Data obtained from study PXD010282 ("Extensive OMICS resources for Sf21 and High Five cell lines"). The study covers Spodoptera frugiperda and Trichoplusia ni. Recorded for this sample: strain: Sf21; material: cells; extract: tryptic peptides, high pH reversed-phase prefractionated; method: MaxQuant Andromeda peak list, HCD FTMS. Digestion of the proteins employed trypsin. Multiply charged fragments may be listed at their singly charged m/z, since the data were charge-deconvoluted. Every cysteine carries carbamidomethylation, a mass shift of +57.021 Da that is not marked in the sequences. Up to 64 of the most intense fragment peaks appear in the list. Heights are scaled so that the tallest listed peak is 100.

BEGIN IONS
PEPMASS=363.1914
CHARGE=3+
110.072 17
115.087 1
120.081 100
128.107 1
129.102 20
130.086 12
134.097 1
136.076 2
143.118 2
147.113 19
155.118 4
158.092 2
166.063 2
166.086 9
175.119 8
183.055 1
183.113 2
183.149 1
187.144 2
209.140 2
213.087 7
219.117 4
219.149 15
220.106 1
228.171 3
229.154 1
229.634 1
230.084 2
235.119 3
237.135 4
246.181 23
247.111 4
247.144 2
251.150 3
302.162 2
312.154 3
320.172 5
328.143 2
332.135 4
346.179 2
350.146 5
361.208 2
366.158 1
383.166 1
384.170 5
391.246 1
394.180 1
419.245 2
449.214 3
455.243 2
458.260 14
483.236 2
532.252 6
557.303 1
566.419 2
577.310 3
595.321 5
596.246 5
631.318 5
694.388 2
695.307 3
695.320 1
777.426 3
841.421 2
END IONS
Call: FVM(ox)VHPDVK
P(correct): 99%
Mods: oxidation on M3 | Elemental formula: C50H78N12O13S | Share of listed intensity explained: 77% | Cleavages seen: 7 of 8 | Precursor neutral mass: 1086.552 Da | Residues the ladder does not order: F1-V2
Assignments: 110.072: Imm-H | 120.081: Imm-F | 129.102: y(1)-18 | 130.086: y(1)-17 | 147.113: y(1) | 209.140: internal-VH-28 | 213.087: internal-PD | 219.117: internal-VM(ox)-28 | 219.149: a(2) | 228.171: y(2)-18 | 229.154: y(2)-17 | 229.634: y(4)^2 | 235.119: internal-HP | 237.135: internal-VH | 246.181: y(2) | 247.111: internal-VM(ox) | 247.144: b(2) | 312.154: internal-PDV | 346.179: internal-VM(ox)V | 350.146: internal-HPD | 361.208: y(3) | 384.170: internal-M(ox)VH | 394.180: b(3) | 449.214: internal-VHPD | 458.260: y(4) | 483.236: internal-VM(ox)VH | 577.310: y(5)-18 | 595.321: y(5) | 694.388: y(6) | 777.426: y(7)-64 | 841.421: y(7)